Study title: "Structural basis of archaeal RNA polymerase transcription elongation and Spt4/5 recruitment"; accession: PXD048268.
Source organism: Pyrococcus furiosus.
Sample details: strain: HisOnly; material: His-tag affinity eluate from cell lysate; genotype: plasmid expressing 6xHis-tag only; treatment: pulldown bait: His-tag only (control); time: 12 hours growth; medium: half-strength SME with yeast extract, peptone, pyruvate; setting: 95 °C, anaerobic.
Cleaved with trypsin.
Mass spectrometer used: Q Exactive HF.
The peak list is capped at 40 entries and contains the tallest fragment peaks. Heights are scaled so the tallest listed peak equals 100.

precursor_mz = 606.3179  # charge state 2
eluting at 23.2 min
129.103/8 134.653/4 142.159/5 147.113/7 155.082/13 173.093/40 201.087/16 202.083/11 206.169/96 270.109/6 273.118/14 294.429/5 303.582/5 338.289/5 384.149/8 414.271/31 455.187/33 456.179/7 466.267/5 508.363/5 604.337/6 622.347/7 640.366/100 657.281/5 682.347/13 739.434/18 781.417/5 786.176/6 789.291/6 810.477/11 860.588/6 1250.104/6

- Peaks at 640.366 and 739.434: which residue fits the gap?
  Subtraction gives 99.068, which matches the residue mass of valine (V) (99.068).

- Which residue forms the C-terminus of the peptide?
  K = lysine.

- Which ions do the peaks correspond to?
  y1 +K = 147.113, y4 +GPL = 414.271, y6 +PE = 640.366, y7 +V = 739.434, y8 +A = 810.477, b2 +EA = 201.087, y1-H2O = 129.103, b3-H2O = 270.109, b4-H2O = 384.149, b5-H2O = 455.187, a2 = 173.093, GP internal = 155.082, SN internal = 202.083, ASN internal = 273.118

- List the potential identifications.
  EASNAVPEGPLK
Confidence in the match: 0.99

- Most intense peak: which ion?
  mz=640.366; ion=y6; description=the last 6 residues (PEGPLK), charge 1+

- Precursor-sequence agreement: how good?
  The m/z should be 606.3170 in theory, so the error is +1.6 ppm.

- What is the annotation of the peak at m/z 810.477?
  The ion y8 gives the peak at m/z 810.477; it corresponds to the last 8 residues (AVPEGPLK), charge 1+.